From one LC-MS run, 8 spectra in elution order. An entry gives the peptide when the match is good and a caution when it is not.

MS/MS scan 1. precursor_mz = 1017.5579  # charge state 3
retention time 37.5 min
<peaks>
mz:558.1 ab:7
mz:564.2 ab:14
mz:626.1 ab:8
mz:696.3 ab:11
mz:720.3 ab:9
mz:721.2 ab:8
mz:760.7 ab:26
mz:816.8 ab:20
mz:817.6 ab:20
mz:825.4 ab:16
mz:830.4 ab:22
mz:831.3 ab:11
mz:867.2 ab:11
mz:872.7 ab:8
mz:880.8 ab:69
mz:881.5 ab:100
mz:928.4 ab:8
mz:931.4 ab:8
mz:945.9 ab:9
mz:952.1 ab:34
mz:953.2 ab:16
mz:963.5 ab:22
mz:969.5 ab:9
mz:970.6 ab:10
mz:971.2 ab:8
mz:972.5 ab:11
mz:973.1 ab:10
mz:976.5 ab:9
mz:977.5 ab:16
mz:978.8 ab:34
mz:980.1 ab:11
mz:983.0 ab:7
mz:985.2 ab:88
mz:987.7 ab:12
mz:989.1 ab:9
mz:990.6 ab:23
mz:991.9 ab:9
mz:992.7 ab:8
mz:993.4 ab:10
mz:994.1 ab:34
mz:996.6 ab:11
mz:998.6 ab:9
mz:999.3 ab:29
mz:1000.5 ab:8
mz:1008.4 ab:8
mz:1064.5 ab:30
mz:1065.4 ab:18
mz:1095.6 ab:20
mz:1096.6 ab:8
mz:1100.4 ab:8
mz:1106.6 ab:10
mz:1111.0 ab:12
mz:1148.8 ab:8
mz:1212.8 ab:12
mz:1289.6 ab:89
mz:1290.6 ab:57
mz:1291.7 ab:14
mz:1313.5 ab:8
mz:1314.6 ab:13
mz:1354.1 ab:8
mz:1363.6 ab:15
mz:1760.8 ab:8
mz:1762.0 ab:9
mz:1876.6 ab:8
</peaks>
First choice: (+229.16)-NK(+229.16)EPPAPAQQLQPQPAAAQGPEPAR with an M+1 precursor
Posterior probability: 85%
Elemental formula: C128[13C]8H219N37[15N]2O40; Protein: Transmembrane protein 165 (TMEM165, A0A8D1D7J1)
Ion assignments: 1289.6 y13 | 880.8 b12^2+ | 1290.6 y13 iso1 | 1064.5 y11 | 760.7 b10^2+ | 830.4 b3 | 1095.6 b6 | 1065.4 y11 iso1 | 825.4 y8 | 1111.0 y22^2+ | 1212.8 b19^2+ | 696.3 b9^2+ | 831.3 b3 iso1 | 996.6 a5 | 1148.8 b18^2+ | 1096.6 b6 iso1 | 1760.8 b12 | 626.1 y6

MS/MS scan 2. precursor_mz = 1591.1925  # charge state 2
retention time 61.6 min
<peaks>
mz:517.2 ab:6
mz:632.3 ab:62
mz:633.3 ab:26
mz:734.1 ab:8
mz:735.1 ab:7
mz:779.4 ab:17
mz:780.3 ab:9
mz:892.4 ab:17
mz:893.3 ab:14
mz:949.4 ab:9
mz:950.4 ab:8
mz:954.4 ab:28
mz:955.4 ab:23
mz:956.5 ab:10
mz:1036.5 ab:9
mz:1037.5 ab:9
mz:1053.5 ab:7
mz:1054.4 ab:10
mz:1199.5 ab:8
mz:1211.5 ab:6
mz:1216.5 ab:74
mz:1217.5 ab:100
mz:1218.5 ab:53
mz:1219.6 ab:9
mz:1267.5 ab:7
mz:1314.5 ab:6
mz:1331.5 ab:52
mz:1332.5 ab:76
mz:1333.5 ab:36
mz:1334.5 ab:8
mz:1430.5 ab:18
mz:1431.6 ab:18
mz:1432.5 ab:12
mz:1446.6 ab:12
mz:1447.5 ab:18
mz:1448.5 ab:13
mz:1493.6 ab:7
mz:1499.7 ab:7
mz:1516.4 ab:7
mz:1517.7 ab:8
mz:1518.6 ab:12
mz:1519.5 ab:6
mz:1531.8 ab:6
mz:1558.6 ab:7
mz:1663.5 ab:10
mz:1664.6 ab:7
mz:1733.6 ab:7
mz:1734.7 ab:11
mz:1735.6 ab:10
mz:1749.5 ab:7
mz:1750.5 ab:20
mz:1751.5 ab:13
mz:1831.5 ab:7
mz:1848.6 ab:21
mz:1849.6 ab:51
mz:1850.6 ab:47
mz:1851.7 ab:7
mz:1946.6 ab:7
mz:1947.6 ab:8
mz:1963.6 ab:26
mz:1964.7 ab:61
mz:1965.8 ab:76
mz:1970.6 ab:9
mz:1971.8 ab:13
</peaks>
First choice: (+229.16)-ASEDFLGSSSGYSSEDDYVGYSQTDQR with an M+2 precursor
Posterior probability: 95%
Elemental formula: C131[13C]4H196N33[15N]O55; Protein: Sad1 and UNC84 domain containing 2 (SUN2, A0A0B8RT38)
Ion assignments: 1332.5 y24^2+ | 1216.5 y10 | 632.3 b4 | 1331.5 y11 | 954.4 y8 | 1963.6 b17 | 633.3 b4 iso1 | 1848.6 b16 | 1430.5 b12 | 1431.6 b12 iso1 | 779.4 b5 | 892.4 b6 | 1446.6 y12 | 949.4 b7 | 780.3 b5 iso1 | 1036.5 b8 | 1517.7 b13 | 1199.5 y10-NH3 | 734.1 y6 | 1733.6 b15 | 1749.5 y15 | 1053.5 y9 | 1558.6 y13-NH3 | 1499.7 b13-H2O | 1267.5 b11 | 1314.5 y11-NH3 | 517.2 b3

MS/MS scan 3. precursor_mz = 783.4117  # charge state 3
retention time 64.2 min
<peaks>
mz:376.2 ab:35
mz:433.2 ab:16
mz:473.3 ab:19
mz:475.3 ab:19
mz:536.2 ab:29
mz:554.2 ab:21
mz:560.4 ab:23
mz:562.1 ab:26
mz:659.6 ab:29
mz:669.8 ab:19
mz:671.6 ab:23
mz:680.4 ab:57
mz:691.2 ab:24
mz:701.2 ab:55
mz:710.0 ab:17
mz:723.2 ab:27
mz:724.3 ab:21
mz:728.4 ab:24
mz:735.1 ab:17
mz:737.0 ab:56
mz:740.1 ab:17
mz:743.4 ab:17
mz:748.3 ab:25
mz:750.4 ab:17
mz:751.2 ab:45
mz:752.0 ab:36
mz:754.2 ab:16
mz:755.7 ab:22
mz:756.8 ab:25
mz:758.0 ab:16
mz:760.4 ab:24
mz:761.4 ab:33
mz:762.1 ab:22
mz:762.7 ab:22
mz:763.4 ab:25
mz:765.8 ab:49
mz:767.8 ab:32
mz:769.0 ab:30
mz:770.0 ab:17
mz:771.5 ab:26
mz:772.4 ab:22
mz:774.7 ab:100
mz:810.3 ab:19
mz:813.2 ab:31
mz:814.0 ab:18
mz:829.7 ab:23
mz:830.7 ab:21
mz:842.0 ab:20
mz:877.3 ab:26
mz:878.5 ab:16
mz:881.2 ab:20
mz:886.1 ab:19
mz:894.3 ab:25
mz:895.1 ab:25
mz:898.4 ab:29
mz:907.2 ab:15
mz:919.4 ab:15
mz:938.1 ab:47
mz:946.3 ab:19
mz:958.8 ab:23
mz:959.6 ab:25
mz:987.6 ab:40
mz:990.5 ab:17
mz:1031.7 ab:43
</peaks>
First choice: (+229.16)-MVIDEELLGDGHSYSPK(+229.16)
Posterior probability: 35%
Ion assignments: 376.2 y1 | 813.2 b13^2+ | 895.1 b14^2+ | 560.4 y3 or y8^2+ | 473.3 y2 | 810.3 y5

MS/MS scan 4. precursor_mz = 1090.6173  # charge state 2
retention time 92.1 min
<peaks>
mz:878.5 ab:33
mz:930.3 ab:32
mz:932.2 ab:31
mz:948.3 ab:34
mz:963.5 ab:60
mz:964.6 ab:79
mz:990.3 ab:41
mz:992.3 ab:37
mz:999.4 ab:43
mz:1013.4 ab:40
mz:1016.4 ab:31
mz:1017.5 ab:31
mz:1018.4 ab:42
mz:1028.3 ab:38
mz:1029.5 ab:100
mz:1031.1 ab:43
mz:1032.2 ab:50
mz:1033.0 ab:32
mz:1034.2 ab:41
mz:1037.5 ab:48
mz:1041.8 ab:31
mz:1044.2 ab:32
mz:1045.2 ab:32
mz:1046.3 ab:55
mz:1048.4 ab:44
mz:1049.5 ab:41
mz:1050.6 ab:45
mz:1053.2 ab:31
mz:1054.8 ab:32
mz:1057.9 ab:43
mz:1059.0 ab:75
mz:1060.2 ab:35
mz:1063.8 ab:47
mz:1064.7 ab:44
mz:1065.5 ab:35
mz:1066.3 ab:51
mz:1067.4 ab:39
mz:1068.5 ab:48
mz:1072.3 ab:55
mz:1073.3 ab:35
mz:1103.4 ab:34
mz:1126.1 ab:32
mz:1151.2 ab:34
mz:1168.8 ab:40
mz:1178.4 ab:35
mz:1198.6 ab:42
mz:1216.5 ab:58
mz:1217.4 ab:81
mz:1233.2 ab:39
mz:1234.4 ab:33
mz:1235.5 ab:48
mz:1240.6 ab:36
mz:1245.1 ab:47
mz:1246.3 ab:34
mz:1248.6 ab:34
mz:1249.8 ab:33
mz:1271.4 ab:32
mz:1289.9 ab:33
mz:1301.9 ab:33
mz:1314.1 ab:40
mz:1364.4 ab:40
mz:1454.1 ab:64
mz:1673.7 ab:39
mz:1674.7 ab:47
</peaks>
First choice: (+229.16)-LYPAAADTVVAIMAEGK(+229.16) with an M+2 precursor
Posterior probability: 35%
Ion assignments: 1301.9 b11

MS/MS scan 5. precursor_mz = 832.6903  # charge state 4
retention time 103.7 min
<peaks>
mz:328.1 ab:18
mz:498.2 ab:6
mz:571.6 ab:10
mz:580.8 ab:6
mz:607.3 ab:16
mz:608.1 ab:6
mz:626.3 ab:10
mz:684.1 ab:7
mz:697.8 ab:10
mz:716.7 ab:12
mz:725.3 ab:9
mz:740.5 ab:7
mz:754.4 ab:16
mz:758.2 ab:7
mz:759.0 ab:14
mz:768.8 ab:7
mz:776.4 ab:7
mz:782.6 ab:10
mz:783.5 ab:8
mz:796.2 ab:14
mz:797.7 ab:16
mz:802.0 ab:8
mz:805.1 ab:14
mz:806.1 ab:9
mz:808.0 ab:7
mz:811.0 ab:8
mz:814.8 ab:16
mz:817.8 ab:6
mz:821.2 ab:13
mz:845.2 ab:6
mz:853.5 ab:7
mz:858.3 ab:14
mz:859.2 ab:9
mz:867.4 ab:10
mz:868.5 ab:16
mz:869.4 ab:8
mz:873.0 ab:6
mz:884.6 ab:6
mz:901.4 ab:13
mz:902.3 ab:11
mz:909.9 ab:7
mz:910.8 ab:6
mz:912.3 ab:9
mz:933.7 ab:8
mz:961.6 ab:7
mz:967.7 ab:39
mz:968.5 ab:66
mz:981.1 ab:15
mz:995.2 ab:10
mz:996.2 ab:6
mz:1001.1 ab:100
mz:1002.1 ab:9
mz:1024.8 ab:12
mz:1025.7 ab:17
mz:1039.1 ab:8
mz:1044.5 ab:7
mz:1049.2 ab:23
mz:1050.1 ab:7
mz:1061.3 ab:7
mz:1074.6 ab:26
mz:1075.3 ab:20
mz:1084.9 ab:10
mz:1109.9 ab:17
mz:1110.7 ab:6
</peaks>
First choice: (+229.16)-SLEDALSQSAYITQQAIVAQNAAVQAVTAH
Posterior probability: 90%
Elemental formula: C141[13C]4H236N39[15N]O49
Ion assignments: 968.5 b16^2+ | 967.7 y19^2+ | 1074.6 b18^2+ | 1049.2 y20^2+ | 328.1 y3 | 1109.9 b19^2+ | 796.2 y8 or y16^2+ | 858.3 b6 | 1024.8 b17^2+ | 626.3 y6 | 1084.9 y21^2+ | 867.4 y9 | 725.3 y7 | 859.2 b6 iso1 | 498.2 y5

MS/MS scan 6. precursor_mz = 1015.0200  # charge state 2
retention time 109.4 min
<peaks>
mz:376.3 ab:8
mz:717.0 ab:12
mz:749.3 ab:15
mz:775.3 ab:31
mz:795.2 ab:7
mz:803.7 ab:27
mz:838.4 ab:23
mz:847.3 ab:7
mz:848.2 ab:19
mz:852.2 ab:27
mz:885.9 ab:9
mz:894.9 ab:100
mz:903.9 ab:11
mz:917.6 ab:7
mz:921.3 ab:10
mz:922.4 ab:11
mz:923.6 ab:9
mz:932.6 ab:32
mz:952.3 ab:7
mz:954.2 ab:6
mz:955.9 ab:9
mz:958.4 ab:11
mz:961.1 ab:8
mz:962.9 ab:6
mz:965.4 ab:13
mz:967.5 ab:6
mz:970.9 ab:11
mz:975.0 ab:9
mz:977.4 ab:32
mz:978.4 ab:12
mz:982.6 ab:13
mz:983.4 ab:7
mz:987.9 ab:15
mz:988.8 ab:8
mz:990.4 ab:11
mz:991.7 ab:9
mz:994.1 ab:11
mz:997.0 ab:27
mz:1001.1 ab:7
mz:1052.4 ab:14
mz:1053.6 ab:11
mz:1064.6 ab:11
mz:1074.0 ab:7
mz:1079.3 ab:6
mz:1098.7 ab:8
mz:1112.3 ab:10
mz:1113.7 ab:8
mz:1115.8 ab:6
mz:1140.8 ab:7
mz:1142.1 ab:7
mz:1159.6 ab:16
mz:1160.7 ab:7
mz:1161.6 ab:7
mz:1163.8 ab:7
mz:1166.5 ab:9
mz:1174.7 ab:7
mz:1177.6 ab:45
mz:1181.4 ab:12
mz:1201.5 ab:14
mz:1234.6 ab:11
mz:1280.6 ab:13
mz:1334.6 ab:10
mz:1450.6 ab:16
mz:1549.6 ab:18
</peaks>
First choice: (+229.16)-SADFVVESIGSEVGSLGF
Posterior probability: 90%
Elemental formula: C88[13C]4H142N19[15N]O31
Ion assignments: 1177.6 b9 | 977.4 b7 | 852.2 y9 | 848.2 b6 | 1549.6 b13 | 1450.6 b12 | 1159.6 b9-H2O | 749.3 b5 | 1052.4 y11 | 1280.6 y13 | 965.4 y10 | 1181.4 y12 | 978.4 b7 iso1 | 1234.6 b10 | 1064.6 b8 | 1160.7 b9-H2O iso1 | 795.2 y8

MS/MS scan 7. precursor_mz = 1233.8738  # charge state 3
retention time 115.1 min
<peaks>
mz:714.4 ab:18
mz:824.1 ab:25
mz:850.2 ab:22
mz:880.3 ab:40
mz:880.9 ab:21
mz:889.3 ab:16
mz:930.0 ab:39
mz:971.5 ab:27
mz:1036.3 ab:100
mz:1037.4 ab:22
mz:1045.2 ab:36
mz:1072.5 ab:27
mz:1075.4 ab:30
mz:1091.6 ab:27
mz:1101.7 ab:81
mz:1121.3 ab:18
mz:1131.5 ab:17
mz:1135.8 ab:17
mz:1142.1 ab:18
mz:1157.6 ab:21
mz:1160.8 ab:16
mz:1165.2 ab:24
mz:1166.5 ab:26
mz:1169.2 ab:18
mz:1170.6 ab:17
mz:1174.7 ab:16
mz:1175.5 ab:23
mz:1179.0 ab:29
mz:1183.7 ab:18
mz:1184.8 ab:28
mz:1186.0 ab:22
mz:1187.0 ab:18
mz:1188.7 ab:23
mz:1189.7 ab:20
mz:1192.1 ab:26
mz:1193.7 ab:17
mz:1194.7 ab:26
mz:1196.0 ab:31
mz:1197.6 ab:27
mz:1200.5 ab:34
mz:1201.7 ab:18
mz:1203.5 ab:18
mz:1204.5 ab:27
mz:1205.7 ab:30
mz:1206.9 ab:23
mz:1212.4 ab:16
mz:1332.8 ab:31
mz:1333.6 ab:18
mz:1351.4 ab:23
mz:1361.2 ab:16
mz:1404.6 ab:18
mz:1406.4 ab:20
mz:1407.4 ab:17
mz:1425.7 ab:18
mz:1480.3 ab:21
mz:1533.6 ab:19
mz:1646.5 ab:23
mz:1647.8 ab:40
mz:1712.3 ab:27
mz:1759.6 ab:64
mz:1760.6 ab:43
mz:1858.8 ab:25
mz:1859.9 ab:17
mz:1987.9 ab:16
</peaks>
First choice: (+229.16)-AVNSLGEATC(+57.02)TAELIVETMEEGEGEGEEEEEE
Posterior probability: 90%
Elemental formula: C147[13C]4H240N35[15N]O67S2
Ion assignments: 1036.3 y9 | 1101.7 b19-H2O^2+ | 1759.6 b15 | 1760.6 b15 iso1 | 1647.8 b29^2+ | 880.3 b15^2+ | 930.0 b16^2+ | 1045.2 b18^2+ | 1332.8 b23^2+ | 971.5 b8 | 1204.5 a10 | 1072.5 b9 | 1712.3 b30^2+ | 1858.8 b16 | 1165.2 y10 | 1351.4 y12 | 1175.5 b20^2+ | 1037.4 y9 iso1 | 850.2 y7 | 1480.3 y13 | 1533.6 b13 | 1404.6 b12 | 714.4 b5 | 1425.7 b25^2+ | 1859.9 b16 iso1 | 1361.2 b24^2+ | 1987.9 b17

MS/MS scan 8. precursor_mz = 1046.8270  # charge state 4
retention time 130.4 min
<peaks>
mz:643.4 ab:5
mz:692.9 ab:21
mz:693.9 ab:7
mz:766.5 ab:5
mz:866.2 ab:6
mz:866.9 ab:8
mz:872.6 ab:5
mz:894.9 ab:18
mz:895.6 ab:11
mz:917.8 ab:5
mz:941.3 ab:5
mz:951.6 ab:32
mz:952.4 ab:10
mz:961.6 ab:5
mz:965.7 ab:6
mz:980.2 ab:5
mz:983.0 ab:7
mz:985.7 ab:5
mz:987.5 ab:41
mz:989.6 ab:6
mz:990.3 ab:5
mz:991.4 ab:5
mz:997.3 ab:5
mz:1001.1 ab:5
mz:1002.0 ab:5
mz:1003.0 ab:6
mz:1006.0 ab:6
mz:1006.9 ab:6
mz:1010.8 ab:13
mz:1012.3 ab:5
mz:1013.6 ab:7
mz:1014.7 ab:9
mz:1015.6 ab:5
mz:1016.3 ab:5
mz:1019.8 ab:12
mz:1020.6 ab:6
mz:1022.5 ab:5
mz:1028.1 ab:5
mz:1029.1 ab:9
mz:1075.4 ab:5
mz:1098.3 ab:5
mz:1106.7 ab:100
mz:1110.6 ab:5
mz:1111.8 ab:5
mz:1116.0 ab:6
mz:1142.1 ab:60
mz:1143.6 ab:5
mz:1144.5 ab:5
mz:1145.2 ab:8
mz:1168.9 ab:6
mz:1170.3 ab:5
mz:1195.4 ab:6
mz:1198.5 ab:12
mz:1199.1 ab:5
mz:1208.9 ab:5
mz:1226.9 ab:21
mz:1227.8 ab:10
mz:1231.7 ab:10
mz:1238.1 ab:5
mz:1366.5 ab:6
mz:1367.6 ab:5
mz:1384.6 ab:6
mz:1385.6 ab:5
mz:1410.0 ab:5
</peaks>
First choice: (+229.16)-EADAVTLDAGLVFEAGLAPYN(+0.98)LK(+229.16)PVVAEFYGQK(+229.16)
Posterior probability: 45%
Lower-ranked matches: (+229.16)-EADAVTLDAGLVFEAGLAPYNLK(+229.16)PVVAEFYGQ(+0.98)K(+229.16) (30%); (+229.16)-EADAVTLDAGLVFEAGLAPYNLK(+229.16)PVVAEFYGQK(+229.16) with an M+1 precursor (10%)
Ion assignments (first sequence): 1106.7 y15^2+ | 1142.1 y16^2+ | 987.5 b18^2+ | 951.6 b17^2+ | 1226.9 y18^2+ | 692.9 b12^2+ | 894.9 b16^2+ | 1198.5 y17^2+

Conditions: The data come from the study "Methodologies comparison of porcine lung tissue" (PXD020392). The material is from Sus scrofa domesticus. Recorded for this sample: material: lung tissue; tmt mix: control and hydrogen sulfide inhalation lung samples; fraction: fraction 4. Proteolysis: trypsin. The instrument in this experiment was Orbitrap Fusion Lumos; ions were fragmented by CID. Fragment tolerance: 0.5 m/z.